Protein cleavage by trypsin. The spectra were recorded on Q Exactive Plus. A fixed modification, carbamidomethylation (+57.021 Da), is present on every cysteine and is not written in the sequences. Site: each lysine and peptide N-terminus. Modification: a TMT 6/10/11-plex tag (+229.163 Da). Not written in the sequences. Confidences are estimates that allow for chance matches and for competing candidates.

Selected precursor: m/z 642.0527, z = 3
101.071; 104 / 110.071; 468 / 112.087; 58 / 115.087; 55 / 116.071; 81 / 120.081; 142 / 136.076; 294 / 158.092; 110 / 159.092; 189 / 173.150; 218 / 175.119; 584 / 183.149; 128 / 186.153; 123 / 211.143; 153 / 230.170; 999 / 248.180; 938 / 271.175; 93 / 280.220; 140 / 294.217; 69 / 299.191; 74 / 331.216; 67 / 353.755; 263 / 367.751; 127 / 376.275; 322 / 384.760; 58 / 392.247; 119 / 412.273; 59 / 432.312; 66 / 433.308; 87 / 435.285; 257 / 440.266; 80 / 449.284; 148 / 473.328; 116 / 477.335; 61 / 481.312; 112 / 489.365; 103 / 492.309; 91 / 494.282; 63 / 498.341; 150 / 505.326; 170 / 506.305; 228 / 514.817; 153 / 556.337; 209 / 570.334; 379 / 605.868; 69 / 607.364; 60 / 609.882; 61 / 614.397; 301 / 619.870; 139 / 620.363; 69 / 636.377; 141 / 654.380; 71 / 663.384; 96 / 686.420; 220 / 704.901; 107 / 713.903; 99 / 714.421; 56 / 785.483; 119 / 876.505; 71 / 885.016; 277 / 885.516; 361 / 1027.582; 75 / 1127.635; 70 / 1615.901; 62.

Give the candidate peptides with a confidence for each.
- KFYNQVSTPLLR (0.99)

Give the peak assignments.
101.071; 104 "imm(Q)" / 110.071; 468 "?" / 112.087; 58 "imm(R-NH3)" / 115.087; 55 "?" / 116.071; 81 "?" / 120.081; 142 "imm(F)" / 136.076; 294 "imm(Y)" / 158.092; 110 "y1-NH3" / 159.092; 189 "?" / 173.150; 218 "?" / 175.119; 584 "y1" / 183.149; 128 "?" / 186.153; 123 "?" / 211.143; 153 "?" / 230.170; 999 "intact tag" / 248.180; 938 "?" / 271.175; 93 "y2-NH3" / 280.220; 140 "?" / 294.217; 69 "b1²⁺" / 299.191; 74 "?" / 331.216; 67 "?" / 353.755; 263 "?" / 367.751; 127 "b2²⁺" / 376.275; 322 "?" / 384.760; 58 "?" / 392.247; 119 "?" / 412.273; 59 "?" / 432.312; 66 "?" / 433.308; 87 "?" / 435.285; 257 "?" / 440.266; 80 "?" / 449.284; 148 "b3²⁺" / 473.328; 116 "?" / 477.335; 61 "?" / 481.312; 112 "y4-NH3" / 489.365; 103 "?" / 492.309; 91 "?" / 494.282; 63 "?" / 498.341; 150 "y4" / 505.326; 170 "?" / 506.305; 228 "b4²⁺" / 514.817; 153 "?" / 556.337; 209 "?" / 570.334; 379 "b5²⁺" / 605.868; 69 "?" / 607.364; 60 "?" / 609.882; 61 "?" / 614.397; 301 "?" / 619.870; 139 "b6²⁺" / 620.363; 69 "?" / 636.377; 141 "p-NH3³⁺" / 654.380; 71 "b7-H2O²⁺" / 663.384; 96 "b7²⁺" / 686.420; 220 "y6" / 704.901; 107 "b8-H2O²⁺" / 713.903; 99 "b8²⁺" / 714.421; 56 "?" / 785.483; 119 "y7" / 876.505; 71 "?" / 885.016; 277 "?" / 885.516; 361 "?" / 1027.582; 75 "y9" / 1127.635; 70 "?" / 1615.901; 62 "?".

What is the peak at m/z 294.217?
At m/z 294.217: b1²⁺, corresponding to the first residue (K), charge 2+.